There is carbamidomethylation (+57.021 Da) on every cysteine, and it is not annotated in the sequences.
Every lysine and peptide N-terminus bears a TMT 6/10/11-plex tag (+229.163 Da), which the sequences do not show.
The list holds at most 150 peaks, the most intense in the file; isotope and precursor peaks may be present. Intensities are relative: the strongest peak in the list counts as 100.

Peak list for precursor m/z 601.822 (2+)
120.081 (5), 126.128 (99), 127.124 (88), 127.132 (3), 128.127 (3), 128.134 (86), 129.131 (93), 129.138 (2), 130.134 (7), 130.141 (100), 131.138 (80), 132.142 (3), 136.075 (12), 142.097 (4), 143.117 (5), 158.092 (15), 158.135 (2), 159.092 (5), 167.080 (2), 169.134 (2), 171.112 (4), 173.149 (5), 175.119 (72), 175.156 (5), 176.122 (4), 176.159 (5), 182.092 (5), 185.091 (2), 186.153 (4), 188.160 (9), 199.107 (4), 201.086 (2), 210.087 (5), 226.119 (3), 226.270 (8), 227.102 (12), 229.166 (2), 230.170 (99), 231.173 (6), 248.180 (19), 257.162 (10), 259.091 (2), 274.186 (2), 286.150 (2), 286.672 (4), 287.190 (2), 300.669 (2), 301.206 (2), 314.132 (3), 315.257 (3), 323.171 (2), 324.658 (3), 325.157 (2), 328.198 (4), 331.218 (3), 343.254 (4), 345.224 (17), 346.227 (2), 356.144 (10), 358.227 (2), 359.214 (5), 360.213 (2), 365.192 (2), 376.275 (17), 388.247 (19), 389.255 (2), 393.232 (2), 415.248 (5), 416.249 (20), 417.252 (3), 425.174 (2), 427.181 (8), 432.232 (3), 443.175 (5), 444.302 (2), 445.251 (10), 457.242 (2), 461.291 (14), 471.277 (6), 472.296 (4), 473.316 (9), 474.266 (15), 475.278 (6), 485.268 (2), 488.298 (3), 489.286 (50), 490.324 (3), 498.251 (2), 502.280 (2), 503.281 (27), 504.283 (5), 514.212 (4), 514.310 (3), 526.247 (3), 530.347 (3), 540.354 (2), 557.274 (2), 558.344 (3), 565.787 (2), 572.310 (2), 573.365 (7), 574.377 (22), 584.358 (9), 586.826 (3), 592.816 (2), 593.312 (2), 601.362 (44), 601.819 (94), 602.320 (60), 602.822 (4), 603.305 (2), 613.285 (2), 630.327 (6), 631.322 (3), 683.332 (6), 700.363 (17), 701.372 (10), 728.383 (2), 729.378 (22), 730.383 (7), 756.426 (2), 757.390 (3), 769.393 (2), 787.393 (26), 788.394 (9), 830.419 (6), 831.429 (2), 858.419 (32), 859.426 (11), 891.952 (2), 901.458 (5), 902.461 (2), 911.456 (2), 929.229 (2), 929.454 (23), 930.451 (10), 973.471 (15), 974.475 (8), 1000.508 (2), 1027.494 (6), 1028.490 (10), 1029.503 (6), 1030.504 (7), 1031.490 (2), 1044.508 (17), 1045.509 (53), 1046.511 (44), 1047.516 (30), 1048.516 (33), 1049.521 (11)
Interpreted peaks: y(1) +R (175.119) | y(2) +V (274.186) | y(3) +A (345.224) | y(4) +E (474.266) | y(6) +PE (700.363) | y(7) +S (787.393) | b(1) +W (416.249) | b(2) +S (503.281) | b(4) +PE (729.378) | b(5) +E (858.419) | b(6) +A (929.454) | y(1)-NH3 (158.092) | y(2)-NH3 (257.162) | y(3)-NH3 (328.198) | y(4)-NH3 (457.242) | y(6)-NH3 (683.332) | b(2)-H2O (485.268) | a(5) (830.419) | a(6) (901.458) | precursor-H2O²⁺ (592.816) | precursor²⁺ (601.819) | int(SPE) (314.132) | int(PEE) (356.144) | int(PEEA) (427.181) | int(SPEE) (443.175) | int(PEEAV) (526.247) | imm(W) (159.092) | whole tag (230.170) | reporter ion (126.128) | reporter ion (127.124) | reporter ion (127.132) | reporter ion (128.127) | reporter ion (128.134) | reporter ion (129.131) | reporter ion (129.138) | reporter ion (130.134) | reporter ion (130.141) | reporter ion (131.138) | reporter ion 13C (132.142) | y(1) 13C (176.122) | whole tag 13C (231.173) | y(3) 13C (346.227) | b(1) 13C (417.252) | b(2) 13C (504.283) | precursor-H2O²⁺ 13C (593.312) | precursor²⁺ 13C (602.320) | precursor²⁺ 13C2 (602.822) | y(6) 13C (701.372) | b(4) 13C (730.383) | y(7) 13C (788.394) | a(5) 13C (831.429) | b(5) 13C (859.426) | a(6) 13C (902.461) | b(6) 13C (930.451)
Peptide call: WSPEEAVR
Certainty: 0.99
Not ruled out: none
Calculated monoisotopic mass: 1201.6294 Da | Bonds covered: 6 of 7 | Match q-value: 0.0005 | Protein: Phosphatidylglycerophosphatase and protein-tyrosine phosphatase 1 (PTPMT1, Q8WUK0) | Taxon: Homo sapiens | Order taken from the database: P3-E4

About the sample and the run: The biological source of the sample is Homo sapiens. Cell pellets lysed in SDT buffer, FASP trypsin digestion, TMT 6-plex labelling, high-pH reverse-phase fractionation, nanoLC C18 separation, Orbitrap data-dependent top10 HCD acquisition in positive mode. Experimental condition: strain: SaOS-2; material: osteosarcoma cells; tmt mix: MST4 overexpression and empty vector control, three replicates each. Peptides were generated by digestion with trypsin. MS2 spectra: HCD, acquired on Orbitrap Fusion.